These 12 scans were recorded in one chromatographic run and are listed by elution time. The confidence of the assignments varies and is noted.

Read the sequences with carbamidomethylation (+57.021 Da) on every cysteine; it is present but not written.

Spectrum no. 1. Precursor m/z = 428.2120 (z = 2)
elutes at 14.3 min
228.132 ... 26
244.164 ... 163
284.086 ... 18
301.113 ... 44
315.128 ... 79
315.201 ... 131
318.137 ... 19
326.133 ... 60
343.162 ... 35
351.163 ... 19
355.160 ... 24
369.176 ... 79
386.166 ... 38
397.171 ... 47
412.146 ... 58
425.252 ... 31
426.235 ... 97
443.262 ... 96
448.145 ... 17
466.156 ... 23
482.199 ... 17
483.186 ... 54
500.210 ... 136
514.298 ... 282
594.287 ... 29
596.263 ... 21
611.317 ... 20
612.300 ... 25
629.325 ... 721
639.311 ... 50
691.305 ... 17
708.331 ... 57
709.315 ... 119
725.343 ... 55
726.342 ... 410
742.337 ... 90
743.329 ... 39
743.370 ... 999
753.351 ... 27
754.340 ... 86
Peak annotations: nothing assigned
Rank 1: unidentified

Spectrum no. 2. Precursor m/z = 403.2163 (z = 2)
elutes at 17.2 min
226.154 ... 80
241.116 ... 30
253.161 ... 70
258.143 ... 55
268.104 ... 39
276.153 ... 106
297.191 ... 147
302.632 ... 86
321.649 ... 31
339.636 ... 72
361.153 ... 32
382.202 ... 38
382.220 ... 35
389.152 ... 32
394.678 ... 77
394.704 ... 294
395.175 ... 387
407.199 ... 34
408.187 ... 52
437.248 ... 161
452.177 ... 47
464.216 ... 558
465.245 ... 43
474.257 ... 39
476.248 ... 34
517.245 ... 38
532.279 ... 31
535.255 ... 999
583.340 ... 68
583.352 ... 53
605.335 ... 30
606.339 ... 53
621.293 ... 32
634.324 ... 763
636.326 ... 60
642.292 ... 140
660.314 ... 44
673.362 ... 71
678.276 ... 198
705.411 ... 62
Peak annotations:
mz,ion
276.153,y2
407.199,y3
464.216,y4
535.255,y5
634.324,y6
258.143,y2-H2O
517.245,y5-H2O
253.161,b2-H2O
382.202,b4-NH3
642.292,b6-NH3
321.649,b6-NH3++
394.704,precursor-NH3++
389.152,int AGME
Rank 1: (carb)-KVAGMEK (confidence 50%); else K(carb)VAGMEK (confidence 40%)

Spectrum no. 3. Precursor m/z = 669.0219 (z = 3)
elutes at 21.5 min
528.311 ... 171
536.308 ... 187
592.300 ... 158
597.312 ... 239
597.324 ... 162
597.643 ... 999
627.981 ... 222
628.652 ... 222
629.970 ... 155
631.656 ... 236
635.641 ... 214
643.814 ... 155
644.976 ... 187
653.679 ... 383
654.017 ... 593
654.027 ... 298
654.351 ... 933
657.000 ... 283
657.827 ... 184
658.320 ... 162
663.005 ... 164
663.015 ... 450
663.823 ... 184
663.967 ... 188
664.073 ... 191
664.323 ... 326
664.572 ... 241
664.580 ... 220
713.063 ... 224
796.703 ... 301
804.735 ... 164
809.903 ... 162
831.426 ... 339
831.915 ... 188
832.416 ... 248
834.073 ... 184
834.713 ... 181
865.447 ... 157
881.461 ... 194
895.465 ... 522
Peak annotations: nothing assigned
Rank 1: no peptide assigned

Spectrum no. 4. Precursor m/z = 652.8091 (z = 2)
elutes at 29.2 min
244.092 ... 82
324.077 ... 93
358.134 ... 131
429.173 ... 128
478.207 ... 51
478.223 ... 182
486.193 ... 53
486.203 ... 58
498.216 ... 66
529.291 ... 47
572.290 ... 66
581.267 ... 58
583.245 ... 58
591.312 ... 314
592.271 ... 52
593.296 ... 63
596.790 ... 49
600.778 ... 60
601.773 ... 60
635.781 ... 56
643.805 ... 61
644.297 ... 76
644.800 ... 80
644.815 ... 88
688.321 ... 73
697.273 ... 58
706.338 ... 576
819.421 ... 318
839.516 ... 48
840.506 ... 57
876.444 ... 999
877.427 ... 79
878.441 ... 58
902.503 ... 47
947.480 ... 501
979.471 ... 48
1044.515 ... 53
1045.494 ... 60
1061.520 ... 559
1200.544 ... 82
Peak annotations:
mz,ion
819.421,y7
876.444,y8
947.480,y9
358.134,b3
429.173,b4
486.193,b5
498.216,b10++
1045.494,y10-NH3
643.805,precursor-H2O++
644.297,precursor-NH3++
244.092,int QD
644.800,precursor-NH3++ iso1
Rank 1: (carb)-AQDAGMGIHAYK (confidence 40%); else something else (confidence 60%)

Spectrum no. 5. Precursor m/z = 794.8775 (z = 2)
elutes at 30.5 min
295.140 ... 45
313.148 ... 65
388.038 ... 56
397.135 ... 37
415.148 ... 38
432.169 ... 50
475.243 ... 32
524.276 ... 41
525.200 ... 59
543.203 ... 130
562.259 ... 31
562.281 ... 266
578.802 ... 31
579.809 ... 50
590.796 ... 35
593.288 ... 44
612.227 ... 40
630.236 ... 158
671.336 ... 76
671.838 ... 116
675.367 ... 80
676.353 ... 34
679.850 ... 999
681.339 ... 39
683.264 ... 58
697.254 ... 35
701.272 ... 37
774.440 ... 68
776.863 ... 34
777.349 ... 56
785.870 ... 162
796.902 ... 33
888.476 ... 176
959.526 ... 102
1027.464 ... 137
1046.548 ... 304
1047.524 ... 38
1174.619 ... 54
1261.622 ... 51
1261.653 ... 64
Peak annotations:
mz,ion
475.243,y4
562.281,y5
675.367,y6
774.440,y7
888.476,y8
959.526,y9
1046.548,y10
1174.619,y11
1261.653,y12
679.850,y13++
415.148,b4
543.203,b5
630.236,b6
701.272,b7
1027.464,b10
578.802,y11-H2O++
671.336,y13-NH3++
397.135,b4-H2O
525.200,b5-H2O
612.227,b6-H2O
683.264,b7-H2O
785.870,precursor-H2O++
671.838,y13-NH3++ iso1
Rank 1: DDPSQSANVLSEAQK (confidence 75%); else something else (confidence 25%)

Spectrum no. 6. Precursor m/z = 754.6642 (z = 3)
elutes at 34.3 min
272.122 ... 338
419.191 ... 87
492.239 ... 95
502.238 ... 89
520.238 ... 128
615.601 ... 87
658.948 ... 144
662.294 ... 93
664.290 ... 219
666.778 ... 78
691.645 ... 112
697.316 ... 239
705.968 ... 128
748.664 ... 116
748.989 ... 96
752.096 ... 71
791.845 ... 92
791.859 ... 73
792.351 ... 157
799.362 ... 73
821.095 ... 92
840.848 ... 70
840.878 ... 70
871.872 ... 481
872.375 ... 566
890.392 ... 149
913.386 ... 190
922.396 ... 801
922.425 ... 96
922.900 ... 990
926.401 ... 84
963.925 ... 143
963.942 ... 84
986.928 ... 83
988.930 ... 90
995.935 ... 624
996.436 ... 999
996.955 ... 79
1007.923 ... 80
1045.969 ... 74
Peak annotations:
mz,ion
662.294,y5
799.362,y6
492.239,y8++
791.859,y13++
871.872,y14++
922.396,y15++
995.935,y16++
664.290,y16+++
697.316,y17+++
272.122,b3
419.191,b4
520.238,b5
926.401,b16++
1007.923,b17++
890.392,y15-CH4SO++
913.386,y15-H2O++
986.928,y16-H2O++
502.238,b5-H2O
666.778,b12-H2O++
791.845,b14-H2O++
748.664,precursor-H2O+++
748.989,precursor-NH3+++
792.351,b14-H2O++ iso1
872.375,y14++ iso1
922.900,y15++ iso1
996.436,y16++ iso1
Rank 1: GDVFTCSVM(ox)HEALHNHYTQ (confidence 90%); else GDVFTCSVMH(ox)EALHNHYTQ (confidence 10%)

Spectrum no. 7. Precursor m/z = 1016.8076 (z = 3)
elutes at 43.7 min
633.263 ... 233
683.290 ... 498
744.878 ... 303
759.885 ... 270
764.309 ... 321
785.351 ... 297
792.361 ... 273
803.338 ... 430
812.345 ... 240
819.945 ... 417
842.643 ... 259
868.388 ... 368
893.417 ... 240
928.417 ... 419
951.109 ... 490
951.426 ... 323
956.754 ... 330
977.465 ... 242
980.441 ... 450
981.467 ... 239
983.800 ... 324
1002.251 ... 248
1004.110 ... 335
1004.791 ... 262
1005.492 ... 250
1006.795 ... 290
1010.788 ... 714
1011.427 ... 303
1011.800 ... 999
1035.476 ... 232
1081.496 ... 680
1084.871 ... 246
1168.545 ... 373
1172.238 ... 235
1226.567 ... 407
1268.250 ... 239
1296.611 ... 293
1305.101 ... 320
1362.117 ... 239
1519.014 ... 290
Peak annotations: nothing assigned
Rank 1: unassigned

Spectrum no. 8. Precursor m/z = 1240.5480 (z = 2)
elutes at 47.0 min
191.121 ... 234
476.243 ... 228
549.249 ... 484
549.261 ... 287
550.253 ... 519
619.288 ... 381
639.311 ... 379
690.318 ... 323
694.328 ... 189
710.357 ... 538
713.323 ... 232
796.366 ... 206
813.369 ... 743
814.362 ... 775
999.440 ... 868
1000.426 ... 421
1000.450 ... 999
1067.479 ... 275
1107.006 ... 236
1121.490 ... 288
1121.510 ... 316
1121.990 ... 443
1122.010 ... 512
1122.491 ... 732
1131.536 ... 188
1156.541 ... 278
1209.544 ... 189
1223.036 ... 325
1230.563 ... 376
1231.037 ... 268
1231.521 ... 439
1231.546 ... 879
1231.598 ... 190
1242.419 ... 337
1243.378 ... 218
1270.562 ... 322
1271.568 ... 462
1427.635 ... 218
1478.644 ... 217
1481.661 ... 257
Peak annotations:
mz,ion
549.249,y5
813.369,y7
999.440,y8
1270.562,y11
476.243,b4
639.311,b5
710.357,b6
1481.661,b14
1122.491,y20-H2O++
191.121,a2
1231.546,precursor-H2O++
1000.450,y8 iso1
1271.568,y11 iso1
Rank 1: AFKQ(deam)YANDN(deam)GVDGVWTYDDATK (confidence 70%); else AFKQ(deam)YAN(deam)DNGVDGVWTYDDATK (confidence 10%); else something else (confidence 20%)

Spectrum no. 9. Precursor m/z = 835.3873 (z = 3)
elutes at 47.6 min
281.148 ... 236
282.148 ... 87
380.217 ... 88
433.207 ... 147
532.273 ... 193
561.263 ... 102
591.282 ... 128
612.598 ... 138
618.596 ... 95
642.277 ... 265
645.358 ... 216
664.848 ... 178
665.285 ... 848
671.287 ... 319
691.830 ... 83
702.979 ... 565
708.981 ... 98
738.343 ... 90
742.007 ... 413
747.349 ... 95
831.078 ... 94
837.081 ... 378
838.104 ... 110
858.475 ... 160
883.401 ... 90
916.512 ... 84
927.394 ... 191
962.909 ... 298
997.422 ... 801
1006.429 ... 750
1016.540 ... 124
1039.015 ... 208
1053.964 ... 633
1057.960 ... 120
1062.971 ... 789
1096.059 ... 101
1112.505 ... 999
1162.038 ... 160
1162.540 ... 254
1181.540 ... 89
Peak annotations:
mz,ion
281.148,y2
380.217,y3
927.394,b17++
962.909,b18++
1006.429,b19++
1062.971,b20++
1112.505,b21++
1162.038,b22++
997.422,b19-H2O++
1053.964,b20-H2O++
1162.540,b22++ iso1
Rank 1: MYFLTAHHCGM(ox)GTASTAASIVVY (confidence 50%); else M(ox)YFLTAHHCGMGTASTAASIVVY (confidence 25%); else MYFLTAH(ox)HCGMGTASTAASIVVY (confidence 5%); else MYFLTAHH(ox)CGMGTASTAASIVVY (confidence 5%)

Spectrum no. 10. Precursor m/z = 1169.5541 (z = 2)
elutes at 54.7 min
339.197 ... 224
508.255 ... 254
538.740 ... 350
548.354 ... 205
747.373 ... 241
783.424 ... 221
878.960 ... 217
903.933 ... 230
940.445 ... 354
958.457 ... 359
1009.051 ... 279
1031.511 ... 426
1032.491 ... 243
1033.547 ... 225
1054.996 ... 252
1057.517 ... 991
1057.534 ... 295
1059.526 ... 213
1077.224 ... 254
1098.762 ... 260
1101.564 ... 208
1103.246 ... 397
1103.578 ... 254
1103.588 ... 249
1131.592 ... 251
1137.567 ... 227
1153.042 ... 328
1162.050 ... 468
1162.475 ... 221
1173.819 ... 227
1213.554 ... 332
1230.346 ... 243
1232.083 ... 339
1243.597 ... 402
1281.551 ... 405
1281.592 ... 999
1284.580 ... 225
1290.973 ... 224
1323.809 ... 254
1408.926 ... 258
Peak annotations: nothing assigned
Rank 1: unassigned

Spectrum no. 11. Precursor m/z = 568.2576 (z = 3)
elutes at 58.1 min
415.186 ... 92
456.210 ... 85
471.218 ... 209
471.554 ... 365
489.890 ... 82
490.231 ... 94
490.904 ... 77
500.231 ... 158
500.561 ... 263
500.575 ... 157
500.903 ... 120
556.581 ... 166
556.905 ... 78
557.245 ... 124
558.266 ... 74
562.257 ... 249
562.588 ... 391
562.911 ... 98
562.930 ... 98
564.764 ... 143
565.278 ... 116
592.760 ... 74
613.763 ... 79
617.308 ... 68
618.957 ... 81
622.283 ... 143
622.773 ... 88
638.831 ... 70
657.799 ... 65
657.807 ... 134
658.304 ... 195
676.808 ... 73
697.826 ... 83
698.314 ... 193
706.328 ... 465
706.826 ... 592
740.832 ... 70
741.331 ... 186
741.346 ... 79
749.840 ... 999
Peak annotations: nothing assigned
Rank 1: no reliable match

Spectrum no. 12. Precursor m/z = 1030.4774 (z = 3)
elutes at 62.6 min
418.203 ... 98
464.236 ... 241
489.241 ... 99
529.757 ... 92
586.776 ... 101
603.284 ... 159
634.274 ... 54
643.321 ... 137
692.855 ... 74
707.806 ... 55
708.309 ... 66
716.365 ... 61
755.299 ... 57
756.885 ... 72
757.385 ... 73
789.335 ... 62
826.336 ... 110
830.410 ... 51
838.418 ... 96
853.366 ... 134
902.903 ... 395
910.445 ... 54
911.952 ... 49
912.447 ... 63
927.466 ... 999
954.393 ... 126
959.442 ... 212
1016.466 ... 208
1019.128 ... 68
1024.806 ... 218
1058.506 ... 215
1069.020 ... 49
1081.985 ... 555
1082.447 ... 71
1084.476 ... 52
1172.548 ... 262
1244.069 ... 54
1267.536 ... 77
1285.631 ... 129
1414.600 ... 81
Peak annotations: nothing assigned
Rank 1: unidentified

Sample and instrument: The sample was obtained from Candidatus Lokiarchaeum ossiferum. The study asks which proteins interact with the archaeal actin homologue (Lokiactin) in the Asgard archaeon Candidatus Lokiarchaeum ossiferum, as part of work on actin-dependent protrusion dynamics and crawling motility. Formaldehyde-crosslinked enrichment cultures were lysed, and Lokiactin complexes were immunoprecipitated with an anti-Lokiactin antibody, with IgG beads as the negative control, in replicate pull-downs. Experimental condition: material: formaldehyde-crosslinked cell lysate; treatment: anti-Lokiactin antibody pull-down; extract: immunoprecipitation, on-bead digest. Peptides were generated by digestion with trypsin. Instrument = timsTOF HT.